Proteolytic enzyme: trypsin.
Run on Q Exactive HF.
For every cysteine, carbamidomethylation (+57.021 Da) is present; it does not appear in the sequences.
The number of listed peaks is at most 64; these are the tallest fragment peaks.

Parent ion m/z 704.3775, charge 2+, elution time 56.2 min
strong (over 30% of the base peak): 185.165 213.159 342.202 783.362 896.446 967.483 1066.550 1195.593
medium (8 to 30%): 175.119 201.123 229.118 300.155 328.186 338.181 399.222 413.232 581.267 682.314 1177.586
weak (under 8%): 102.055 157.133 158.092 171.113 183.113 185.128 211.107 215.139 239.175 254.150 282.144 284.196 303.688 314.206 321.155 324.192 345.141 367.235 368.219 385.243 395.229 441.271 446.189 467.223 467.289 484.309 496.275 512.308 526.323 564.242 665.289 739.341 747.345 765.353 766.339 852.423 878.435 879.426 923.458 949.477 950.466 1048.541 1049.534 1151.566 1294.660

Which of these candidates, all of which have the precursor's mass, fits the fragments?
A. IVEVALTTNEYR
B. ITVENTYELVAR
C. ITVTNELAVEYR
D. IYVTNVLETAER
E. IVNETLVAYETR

Option A. Ion matches (b and y): 15 for A, 4 for B, 6 for C, 2 for D and 4 for E.

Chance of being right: 0.99
Assigned peaks:
967.48 → y8
185.17 → a2
1195.59 → y10
213.16 → b2
896.45 → y7
783.36 → y6
1066.55 → y9
342.20 → b3
682.31 → y5
229.12 → internal VE
338.18 → y2
201.12 → internal VE-CO
175.12 → y1
300.16 → internal EVA
328.19 → internal VEV
581.27 → y4
1177.59 → y10-H2O
399.22 → internal VEVA
441.27 → b4
1294.66 → y11
512.31 → b5
949.48 → y8-H2O
284.20 → internal VAL
878.44 → y7-H2O
282.14 → internal EVA-H2O
564.24 → y4-NH3
321.16 → y2-NH3
185.13 → internal AL
879.43 → y7-NH3
766.34 → y6-NH3
467.22 → y3
171.11 → internal VA
484.31 → a5
385.24 → internal VALT
765.35 → y6-H2O
314.21 → a3
157.13 → internal AL-CO
158.09 → y1-NH3
102.06 → imm. E
211.11 → internal VE-H2O
324.19 → b3-H2O
665.29 → y5-NH3
1049.53 → y9-NH3
1048.54 → y9-H2O
446.19 → internal TTNE
215.14 → internal LT
345.14 → internal TNE